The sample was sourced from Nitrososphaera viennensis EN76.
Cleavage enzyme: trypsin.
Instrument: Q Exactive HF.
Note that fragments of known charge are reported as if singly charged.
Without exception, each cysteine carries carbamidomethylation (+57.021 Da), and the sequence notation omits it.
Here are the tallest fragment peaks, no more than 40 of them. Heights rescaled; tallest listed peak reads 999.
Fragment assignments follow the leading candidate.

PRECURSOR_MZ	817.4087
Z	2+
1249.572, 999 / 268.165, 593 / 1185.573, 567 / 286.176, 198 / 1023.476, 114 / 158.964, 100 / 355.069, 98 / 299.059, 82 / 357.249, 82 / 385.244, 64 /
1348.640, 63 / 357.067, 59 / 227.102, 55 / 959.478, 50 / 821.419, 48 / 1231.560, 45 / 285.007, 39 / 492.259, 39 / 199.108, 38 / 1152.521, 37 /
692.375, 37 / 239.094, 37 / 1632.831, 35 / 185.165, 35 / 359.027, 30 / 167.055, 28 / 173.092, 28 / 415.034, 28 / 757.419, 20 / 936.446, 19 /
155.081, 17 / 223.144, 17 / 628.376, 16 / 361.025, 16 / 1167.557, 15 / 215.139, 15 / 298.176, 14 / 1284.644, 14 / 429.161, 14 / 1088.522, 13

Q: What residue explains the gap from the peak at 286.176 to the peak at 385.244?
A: The gap is 99.068, which matches valine (V), residue mass 99.068.

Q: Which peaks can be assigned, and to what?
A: 1249.57 is y11; 268.17 is b3-H2O; 1185.57 is y11-CH4SO; 286.18 is b3; 1023.48 is y9; 357.25 is a4; 385.24 is b4; 1348.64 is y12; 227.10 is internal-PE; 959.48 is y9-CH4SO; 821.42 is y7; 1231.56 is y11-H2O; 492.26 is y4; 199.11 is internal-PE-CO; 1152.52 is y10; 692.38 is y6; 173.09 is b2; 757.42 is y7-CH4SO; 936.45 is y8; 155.08 is b2-H2O; 628.38 is y6-CH4SO; 215.14 is internal-TL; 1284.64 is y12-CH4SO; 429.16 is internal-PESD; 1088.52 is y10-CH4SO

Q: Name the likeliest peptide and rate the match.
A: ATLVPESDESLGM[+15.9949]LR
Confidence in the match: 99%

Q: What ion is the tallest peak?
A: The m/z 1249.572 peak is y11, meaning the last 11 residues (PESDESLGMLR), charge 1+.